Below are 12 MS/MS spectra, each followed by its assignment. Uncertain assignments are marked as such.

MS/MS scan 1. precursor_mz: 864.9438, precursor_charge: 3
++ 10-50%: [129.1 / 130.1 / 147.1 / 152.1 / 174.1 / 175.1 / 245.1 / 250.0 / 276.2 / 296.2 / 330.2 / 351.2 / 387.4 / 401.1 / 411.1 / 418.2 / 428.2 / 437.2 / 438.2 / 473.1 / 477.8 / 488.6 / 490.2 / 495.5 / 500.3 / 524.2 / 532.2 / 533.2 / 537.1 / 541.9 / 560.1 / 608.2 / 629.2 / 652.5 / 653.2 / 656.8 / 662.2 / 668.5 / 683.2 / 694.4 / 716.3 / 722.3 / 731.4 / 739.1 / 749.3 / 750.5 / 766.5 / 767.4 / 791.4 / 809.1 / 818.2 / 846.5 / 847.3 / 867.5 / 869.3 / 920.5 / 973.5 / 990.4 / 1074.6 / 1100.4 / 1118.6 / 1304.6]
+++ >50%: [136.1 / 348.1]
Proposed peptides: not identified

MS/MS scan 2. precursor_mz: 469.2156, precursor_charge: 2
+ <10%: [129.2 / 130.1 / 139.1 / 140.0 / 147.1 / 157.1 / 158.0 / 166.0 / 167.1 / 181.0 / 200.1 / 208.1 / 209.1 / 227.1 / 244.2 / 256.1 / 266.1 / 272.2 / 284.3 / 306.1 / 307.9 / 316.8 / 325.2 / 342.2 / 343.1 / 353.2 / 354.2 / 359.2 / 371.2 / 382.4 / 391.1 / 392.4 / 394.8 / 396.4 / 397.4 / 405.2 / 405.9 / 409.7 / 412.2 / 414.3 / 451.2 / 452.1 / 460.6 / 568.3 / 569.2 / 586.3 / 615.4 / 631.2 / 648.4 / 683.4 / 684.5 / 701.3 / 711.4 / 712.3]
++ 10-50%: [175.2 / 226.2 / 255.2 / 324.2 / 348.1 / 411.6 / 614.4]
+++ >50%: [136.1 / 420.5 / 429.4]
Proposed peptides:
1) RS(+79.97)PSASPR 98%
Modified residues: phosphorylation on S2
Precursor mass error: -1.3 ppm
Intensity explained: 43%
Bond coverage: 4 of 7
Order not shown by the fragments: R1-S2, P3-A5
Annotated peaks: {"a1": 129.2, "y1": 175.2, "b2-H3PO4": 226.2, "y2-NH3": 255.2, "y2": 272.2, "b2-H2O": 306.1, "b2": 324.2, "y3": 359.2, "y4-H2O": 412.2, "precursor-H3PO4++": 420.5, "b6-H3PO4": 568.3, "y6": 614.4, "y6 isotope": 615.4, "y7-H3PO4": 683.4, "y7-H3PO4 isotope": 684.5}

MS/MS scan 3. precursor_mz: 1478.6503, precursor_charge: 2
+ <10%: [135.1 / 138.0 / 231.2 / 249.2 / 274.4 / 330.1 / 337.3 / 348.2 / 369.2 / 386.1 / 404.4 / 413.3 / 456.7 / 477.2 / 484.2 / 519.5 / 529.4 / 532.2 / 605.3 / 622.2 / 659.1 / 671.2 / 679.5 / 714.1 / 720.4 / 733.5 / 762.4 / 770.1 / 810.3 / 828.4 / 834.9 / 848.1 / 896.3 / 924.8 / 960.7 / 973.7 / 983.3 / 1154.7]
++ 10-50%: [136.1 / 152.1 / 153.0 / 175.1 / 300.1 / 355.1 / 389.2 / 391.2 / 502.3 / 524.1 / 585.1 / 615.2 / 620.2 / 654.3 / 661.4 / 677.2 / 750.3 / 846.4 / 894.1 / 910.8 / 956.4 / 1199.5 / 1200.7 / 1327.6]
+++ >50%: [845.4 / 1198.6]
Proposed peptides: not identified

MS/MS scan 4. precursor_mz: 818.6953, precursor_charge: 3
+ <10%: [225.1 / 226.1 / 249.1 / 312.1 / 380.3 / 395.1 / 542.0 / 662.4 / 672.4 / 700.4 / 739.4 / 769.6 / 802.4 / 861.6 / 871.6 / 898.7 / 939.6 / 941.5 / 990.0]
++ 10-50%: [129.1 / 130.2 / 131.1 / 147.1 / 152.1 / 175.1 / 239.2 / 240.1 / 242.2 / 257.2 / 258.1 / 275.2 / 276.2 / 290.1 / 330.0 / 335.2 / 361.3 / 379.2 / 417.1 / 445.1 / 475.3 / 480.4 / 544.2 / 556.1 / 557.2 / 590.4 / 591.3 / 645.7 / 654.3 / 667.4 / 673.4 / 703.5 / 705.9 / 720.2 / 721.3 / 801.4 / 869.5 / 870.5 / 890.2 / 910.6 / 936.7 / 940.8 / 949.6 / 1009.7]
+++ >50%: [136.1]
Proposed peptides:
1) LQHTGPADDGATRS(+79.97)PS(+79.97)IDSIQK 60%
2) LQHT(+79.97)GPADDGATRSPS(+79.97)IDSIQK 15%
3) LQHT(+79.97)GPADDGATRS(+79.97)PSIDSIQK 10%
4) LQHTGPADDGAT(+79.97)RSPS(+79.97)IDSIQK 5%
Localization is not certain.
Annotated peaks (top candidate): {"y1": 147.1, "b2-NH3": 225.1, "b2": 242.2, "y2-H2O": 257.2, "y2-NH3": 258.1, "y2": 275.2, "b3-H2O": 361.3, "b3": 379.2, "y4": 475.3, "b4": 480.4, "y5": 590.4, "y6": 703.5, "y8-H3PO4": 869.5}

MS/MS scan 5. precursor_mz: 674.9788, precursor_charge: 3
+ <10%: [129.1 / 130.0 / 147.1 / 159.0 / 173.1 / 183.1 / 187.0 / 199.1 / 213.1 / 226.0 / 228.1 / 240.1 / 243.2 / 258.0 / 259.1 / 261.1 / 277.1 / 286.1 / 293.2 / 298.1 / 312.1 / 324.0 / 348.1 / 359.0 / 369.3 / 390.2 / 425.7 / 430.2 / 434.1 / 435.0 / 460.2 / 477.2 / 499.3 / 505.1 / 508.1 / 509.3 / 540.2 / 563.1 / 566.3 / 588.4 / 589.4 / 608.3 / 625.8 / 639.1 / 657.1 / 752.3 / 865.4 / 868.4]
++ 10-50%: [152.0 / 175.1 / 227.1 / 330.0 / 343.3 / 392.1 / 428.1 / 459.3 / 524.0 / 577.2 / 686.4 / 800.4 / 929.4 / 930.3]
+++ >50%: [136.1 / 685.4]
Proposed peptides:
1) WASS(+79.97)LENLLEDPEGVQR 60%
2) WAS(+79.97)SLENLLEDPEGVQR 40%
Localization is not certain.
Annotated peaks (top candidate): {"y2++": 152.0, "immonium W": 159.0, "y1": 175.1, "b2-H2O": 240.1, "b2": 258.0, "y2-NH3": 286.1, "y6++": 343.3, "y4": 459.3, "y4 isotope": 460.2, "y5": 588.4, "y6": 685.4, "y6 isotope": 686.4, "y7": 800.4, "b7": 868.4, "y8": 929.4, "y8 isotope": 930.3}

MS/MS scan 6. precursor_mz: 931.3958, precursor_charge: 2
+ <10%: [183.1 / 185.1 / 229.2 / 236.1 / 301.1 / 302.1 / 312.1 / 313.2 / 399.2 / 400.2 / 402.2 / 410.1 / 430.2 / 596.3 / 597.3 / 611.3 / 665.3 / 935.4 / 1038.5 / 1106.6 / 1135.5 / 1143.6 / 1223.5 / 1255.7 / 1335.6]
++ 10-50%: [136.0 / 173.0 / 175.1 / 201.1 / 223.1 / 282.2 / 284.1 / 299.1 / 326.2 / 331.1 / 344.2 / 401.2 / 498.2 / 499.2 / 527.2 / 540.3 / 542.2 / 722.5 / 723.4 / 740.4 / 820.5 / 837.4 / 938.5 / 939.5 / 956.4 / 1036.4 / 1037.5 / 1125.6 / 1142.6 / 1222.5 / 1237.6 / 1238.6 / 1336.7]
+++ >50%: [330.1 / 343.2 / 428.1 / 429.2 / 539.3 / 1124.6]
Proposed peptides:
1) S(+79.97)MEVLSVTDGGS(+79.97)PVPAR 99%
Modified residues: phosphorylation on S1 and phosphorylation on S12
Precursor mass error: +2.2 ppm
Intensity explained: 70%
Bond coverage: 11 of 16
Order not shown by the fragments: S1-M2, G10-S12, P13-V14, P15-A16
Annotated peaks: {"y1": 175.1, "b2-H3PO4": 201.1, "y2-NH3": 229.2, "b2": 299.1, "y3-NH3": 326.2, "b3-H3PO4": 330.1, "y3": 343.2, "b3-H2O": 410.1, "b3": 428.1, "b4": 527.2, "y5": 539.3, "y5 isotope": 540.3, "b5-H3PO4": 542.2, "y7-H3PO4": 665.3, "y8-H3PO4": 722.5, "y8-H3PO4 isotope": 723.4, "y8": 820.5, "y9-H3PO4": 837.4, "y9": 935.4, "y10-H3PO4": 938.5, "y10-H3PO4 isotope": 939.5, "y10": 1036.4, "y11-H3PO4": 1037.5, "y11-H3PO4 isotope": 1038.5, "y12-H3PO4": 1124.6, "y12-H3PO4 isotope": 1125.6, "y11": 1135.5, "y12": 1222.5, "y12 isotope": 1223.5, "y13-H3PO4": 1237.6, "y13-H3PO4 isotope": 1238.6, "y13": 1335.6, "y14-H3PO4": 1336.7}

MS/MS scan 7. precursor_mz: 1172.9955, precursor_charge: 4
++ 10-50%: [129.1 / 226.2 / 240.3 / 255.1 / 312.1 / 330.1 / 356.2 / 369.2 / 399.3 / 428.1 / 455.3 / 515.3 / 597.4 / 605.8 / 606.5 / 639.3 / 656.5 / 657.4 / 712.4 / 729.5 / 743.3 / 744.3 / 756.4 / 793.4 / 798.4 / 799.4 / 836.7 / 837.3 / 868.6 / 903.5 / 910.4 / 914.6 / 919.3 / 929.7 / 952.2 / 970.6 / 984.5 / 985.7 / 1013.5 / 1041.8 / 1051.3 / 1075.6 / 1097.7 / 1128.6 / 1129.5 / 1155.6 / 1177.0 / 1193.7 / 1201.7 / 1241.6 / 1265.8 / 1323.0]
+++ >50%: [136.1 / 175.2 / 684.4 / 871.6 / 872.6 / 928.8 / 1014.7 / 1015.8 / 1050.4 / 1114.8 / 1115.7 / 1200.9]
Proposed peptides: unknown

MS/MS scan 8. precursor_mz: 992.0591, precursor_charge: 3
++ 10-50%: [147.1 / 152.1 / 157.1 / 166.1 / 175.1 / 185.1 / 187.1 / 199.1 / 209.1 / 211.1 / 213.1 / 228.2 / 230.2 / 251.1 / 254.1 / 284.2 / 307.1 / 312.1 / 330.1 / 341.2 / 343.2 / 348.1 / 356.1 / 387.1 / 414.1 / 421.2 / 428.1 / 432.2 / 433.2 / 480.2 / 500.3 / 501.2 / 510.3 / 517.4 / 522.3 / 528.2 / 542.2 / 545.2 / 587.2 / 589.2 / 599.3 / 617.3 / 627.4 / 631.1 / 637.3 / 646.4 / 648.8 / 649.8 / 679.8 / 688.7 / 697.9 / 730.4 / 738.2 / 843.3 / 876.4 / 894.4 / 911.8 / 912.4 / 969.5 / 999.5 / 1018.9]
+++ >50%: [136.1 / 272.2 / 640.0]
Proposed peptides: no peptide assigned

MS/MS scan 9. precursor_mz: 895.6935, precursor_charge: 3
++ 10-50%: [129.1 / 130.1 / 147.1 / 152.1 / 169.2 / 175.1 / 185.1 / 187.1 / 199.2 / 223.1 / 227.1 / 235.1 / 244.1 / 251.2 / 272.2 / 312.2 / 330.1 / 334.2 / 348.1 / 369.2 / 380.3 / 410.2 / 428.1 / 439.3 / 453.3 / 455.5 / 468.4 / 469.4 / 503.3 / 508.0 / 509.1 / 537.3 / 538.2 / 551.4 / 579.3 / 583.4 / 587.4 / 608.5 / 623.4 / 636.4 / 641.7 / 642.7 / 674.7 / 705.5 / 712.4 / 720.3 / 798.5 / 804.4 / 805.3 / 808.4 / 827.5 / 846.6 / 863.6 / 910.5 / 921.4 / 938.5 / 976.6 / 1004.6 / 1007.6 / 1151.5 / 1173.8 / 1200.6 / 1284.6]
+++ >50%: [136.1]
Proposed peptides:
1) VPHLEEVMS(+79.97)PVTT(+79.97)PT(+79.97)DEDVGHR 75%
2) VPHLEEVMS(+79.97)PVT(+79.97)TPT(+79.97)DEDVGHR 15%
Localization is not certain.
Annotated peaks (top candidate): {"a2": 169.2, "y1": 175.1, "y3++": 185.1, "y2": 312.2, "b3": 334.2, "y3": 369.2, "y4 or b8++": 468.4, "b10-H3PO4++": 551.4, "y5": 583.4, "b6": 705.5, "y6": 712.4, "b7": 804.4, "y7": 827.5, "y8-H3PO4": 910.5, "b16-H3PO4++": 938.5, "b9-H3PO4": 1004.6, "y9-H3PO4": 1007.6, "b11-H3PO4": 1200.6}

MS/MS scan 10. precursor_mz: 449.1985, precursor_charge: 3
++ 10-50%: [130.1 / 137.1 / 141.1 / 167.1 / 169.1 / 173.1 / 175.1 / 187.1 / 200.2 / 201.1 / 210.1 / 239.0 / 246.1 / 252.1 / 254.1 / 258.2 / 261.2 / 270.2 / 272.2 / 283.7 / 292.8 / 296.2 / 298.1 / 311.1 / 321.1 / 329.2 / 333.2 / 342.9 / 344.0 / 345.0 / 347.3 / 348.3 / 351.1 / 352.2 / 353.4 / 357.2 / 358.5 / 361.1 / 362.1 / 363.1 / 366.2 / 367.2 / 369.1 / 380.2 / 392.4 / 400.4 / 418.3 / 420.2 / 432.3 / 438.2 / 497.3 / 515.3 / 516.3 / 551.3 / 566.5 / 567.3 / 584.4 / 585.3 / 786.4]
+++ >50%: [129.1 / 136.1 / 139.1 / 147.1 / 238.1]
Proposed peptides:
1) S(+79.97)PAEAKS(+79.97)PATVK 99%
Modified residues: phosphorylation on S1 and phosphorylation on S7
Precursor mass error: +0.7 ppm
Intensity explained: 31%
Bond coverage: 5 of 11
Order not shown by the fragments: S1-S7
Annotated peaks: {"y1-H2O": 129.1, "y1": 147.1, "b2-H3PO4": 167.1, "b3-H3PO4": 238.1, "y2": 246.1, "y5++": 258.2, "b6-H3PO4++": 283.7, "y3": 347.3, "b4-H3PO4 or b7-H3PO4++": 367.2, "y4": 418.3, "b5-H3PO4": 438.2, "y5": 515.3, "y5 isotope": 516.3}

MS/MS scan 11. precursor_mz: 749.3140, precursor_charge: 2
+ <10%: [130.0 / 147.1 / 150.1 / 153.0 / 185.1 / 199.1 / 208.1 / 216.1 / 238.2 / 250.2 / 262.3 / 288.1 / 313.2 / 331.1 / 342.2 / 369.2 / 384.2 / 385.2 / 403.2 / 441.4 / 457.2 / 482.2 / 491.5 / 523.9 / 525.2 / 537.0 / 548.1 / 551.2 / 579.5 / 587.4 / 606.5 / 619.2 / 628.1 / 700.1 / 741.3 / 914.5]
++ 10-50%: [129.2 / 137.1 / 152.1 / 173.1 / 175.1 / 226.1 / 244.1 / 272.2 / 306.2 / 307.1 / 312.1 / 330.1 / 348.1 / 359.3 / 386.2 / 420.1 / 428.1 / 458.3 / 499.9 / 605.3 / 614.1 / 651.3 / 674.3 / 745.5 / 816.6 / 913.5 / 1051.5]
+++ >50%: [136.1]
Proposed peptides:
1) DGASSS(+79.97)PAASEVPSR 90%
2) DGASS(+79.97)SPAASEVPSR 10%
Localization is not certain.
Modified residues: phosphorylation on S6
Precursor mass error: -0.7 ppm
Intensity explained: 27%
Bond coverage: 11 of 14
Order not shown by the fragments: D1-G2, S4-S6
Annotated peaks (top candidate): {"b2": 173.1, "y1": 175.1, "a3": 216.1, "b3-H2O": 226.1, "b3": 244.1, "y2": 262.3, "y3-NH3": 342.2, "y3": 359.3, "y4-NH3": 441.4, "y4": 458.3, "y5": 587.4, "y12++": 628.1, "y6": 674.3, "y7": 745.5, "y8": 816.6, "y9": 913.5, "y9 isotope": 914.5}

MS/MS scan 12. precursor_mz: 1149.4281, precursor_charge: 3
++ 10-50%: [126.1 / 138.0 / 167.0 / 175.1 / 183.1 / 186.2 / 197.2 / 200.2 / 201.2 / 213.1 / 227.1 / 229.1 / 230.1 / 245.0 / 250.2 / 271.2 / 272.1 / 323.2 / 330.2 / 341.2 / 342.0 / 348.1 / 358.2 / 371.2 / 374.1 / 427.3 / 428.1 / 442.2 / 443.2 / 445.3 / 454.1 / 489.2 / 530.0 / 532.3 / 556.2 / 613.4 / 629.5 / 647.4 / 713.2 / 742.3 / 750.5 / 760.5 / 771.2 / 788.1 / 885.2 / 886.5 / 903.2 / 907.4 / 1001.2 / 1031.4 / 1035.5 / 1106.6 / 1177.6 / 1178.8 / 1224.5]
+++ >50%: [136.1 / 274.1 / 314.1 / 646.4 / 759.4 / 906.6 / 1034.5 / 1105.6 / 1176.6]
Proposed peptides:
1) EDDEDS(+79.97)DDDGSDEEIDES(+79.97)LAAQFLNSGNVR 50%
2) EDDEDS(+79.97)DDDGS(+79.97)DEEIDESLAAQFLNSGNVR 30%
3) EDDEDSDDDGS(+79.97)DEEIDES(+79.97)LAAQFLNSGNVR 15%
Localization is not certain.
Annotated peaks (top candidate): {"y1": 175.1, "b2-H2O": 227.1, "b2": 245.0, "y2": 274.1, "b3-H2O": 342.0, "y3-NH3": 371.2, "y4-H2O": 427.3, "y4": 445.3, "b4": 489.2, "y5": 532.3, "y6": 646.4, "y6 isotope": 647.4, "y7": 759.4, "y7 isotope": 760.5, "b6": 771.2, "b7-H3PO4": 788.1, "b8-H3PO4": 903.2, "y8": 906.6, "b8": 1001.2, "y9": 1034.5, "y9 isotope": 1035.5, "y10": 1105.6, "y10 isotope": 1106.6, "y11": 1176.6, "y11 isotope": 1177.6}

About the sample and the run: The sample was sourced from Mus musculus. Measurements were performed with Orbitrap Fusion Lumos as the instrument. Fragment masses are of low resolution, good to about 0.5 m/z.